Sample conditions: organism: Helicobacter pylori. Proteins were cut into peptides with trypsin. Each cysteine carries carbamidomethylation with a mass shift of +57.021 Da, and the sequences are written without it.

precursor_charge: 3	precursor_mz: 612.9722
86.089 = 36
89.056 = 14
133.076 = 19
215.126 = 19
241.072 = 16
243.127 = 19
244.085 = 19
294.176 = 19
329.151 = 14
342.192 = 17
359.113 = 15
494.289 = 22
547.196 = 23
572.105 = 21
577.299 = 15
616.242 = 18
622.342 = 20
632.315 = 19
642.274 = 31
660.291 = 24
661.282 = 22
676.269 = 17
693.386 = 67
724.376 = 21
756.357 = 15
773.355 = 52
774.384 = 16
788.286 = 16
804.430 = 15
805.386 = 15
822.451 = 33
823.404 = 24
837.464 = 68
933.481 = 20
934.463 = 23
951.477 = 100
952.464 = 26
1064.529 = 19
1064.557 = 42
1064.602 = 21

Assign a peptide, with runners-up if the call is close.
TSNEDLILEEAQSLFK, confident

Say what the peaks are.
294.176 y2, 494.289 y4, 547.196 b5, 622.342 y5, 642.274 b6-H2O, 660.291 b6, 693.386 y6, 773.355 b7, 804.430 y7-H2O, 822.451 y7, 933.481 y8-H2O, 934.463 y8-NH3, 951.477 y8, 1064.557 y9

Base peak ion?
The signal at m/z 951.477 corresponds to y8, namely the last 8 residues (EEAQSLFK), charge 1+.

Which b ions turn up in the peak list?
b5, b6 and b7.